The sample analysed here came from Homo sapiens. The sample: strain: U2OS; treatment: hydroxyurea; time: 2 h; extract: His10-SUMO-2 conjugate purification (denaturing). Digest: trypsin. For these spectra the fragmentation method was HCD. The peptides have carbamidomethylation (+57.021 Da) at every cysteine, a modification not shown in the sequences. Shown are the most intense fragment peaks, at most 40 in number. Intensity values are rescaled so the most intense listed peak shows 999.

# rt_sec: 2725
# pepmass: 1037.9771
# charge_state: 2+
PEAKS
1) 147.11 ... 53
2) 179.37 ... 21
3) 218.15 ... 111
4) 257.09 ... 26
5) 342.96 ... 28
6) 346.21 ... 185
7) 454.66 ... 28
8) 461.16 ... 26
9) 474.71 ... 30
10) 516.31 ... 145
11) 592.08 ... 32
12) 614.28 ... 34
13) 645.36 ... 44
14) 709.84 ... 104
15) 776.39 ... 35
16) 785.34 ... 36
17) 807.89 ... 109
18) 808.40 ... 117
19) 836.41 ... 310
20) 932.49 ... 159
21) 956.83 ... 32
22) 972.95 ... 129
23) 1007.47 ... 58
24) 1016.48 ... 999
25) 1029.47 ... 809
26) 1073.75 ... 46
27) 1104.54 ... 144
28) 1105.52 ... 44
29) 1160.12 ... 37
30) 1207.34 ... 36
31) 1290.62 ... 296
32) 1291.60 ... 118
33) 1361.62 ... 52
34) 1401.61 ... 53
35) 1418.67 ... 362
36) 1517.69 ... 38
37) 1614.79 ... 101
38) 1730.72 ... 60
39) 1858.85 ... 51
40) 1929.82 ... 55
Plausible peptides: {"[Carbamyl]-SGSEGPVGAGEGDRMEGIGAAK": "very strong"}
Molecular formula: C82H135N27O34S
Theoretical neutral mass: 2073.9385 Da
Matched intensity: 64%
Protein match: Zinc finger and BTB domain-containing protein 4 (ZBTB4, Q9P1Z0)
Residues: 893-914
Organism: Homo sapiens
Stretches of unproven order: G2-E4, P6-V7, G8-A9, G10-E11, G12-D13, G17-I18, G19-A20
Explained peaks: y1 at 147.11, y2 at 218.15, b3-H2O at 257.09, y4 at 346.21, b5 at 461.16, y6 at 516.31, y7 at 645.36, y15^2+ at 709.84, y8 at 776.39, b9 at 785.34, y17^2+ at 807.89, y17^2+ iso1 at 808.40, y18^2+ at 836.41, y9 at 932.49, y21^2+ at 972.95, precursor-NH3^2+ at 1029.47, y11 at 1104.54, y13 at 1290.62, y15 at 1418.67, y17 at 1614.79